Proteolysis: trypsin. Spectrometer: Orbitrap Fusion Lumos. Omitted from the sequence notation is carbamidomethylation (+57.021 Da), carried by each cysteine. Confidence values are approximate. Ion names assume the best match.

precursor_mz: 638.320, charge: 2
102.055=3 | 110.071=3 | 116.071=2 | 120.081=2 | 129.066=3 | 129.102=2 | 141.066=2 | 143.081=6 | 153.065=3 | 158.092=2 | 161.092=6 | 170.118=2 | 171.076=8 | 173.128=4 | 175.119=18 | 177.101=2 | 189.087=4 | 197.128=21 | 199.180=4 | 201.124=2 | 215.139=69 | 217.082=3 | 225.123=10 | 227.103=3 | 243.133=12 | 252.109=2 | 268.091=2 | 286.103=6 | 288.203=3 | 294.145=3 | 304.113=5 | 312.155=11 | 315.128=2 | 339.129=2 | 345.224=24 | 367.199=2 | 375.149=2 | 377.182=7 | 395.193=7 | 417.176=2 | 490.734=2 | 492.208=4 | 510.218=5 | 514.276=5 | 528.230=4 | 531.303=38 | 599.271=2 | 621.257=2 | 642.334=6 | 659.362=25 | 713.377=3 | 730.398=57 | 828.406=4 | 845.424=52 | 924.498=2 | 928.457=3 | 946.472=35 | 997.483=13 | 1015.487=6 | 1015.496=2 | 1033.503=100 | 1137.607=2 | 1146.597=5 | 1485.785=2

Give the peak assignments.
175.119 = y1 +R, 288.203 = y2 +I, 345.224 = y3 +G, 531.303 = y4 +W, 659.362 = y5 +Q, 730.398 = y6 +A, 845.424 = y7 +D, 946.472 = y8 +T, 1033.503 = y9 +S, 1146.597 = y10 +L, 243.133 = b2 +EL, 158.092 = y1-NH3, 514.276 = y4-NH3, 642.334 = y5-NH3, 713.377 = y6-NH3, 828.406 = y7-NH3, 928.457 = y8-H2O, 1015.496 = y9-H2O, 225.123 = b2-H2O, 312.155 = b3-H2O, 528.230 = b5-H2O, 599.271 = b6-H2O, 102.055 = a1, 215.139 = a2, 161.092 = int ST-CO, 171.076 = int ST-H2O, 173.128 = int LS-CO, 189.087 = int ST, 201.124 = int LS, 217.082 = int TD, 286.103 = int STD-H2O, 304.113 = int STD, 315.128 = int DAQ, 375.149 = int STDA

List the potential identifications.
ELSTDAQWGIR
Reliability: confident, 99%
Runners-up: none

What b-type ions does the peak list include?
b2.

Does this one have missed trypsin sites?
Zero missed sites.

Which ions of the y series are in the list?
y1, y2, y3, y4, y5, y6, y7, y8, y9 and y10.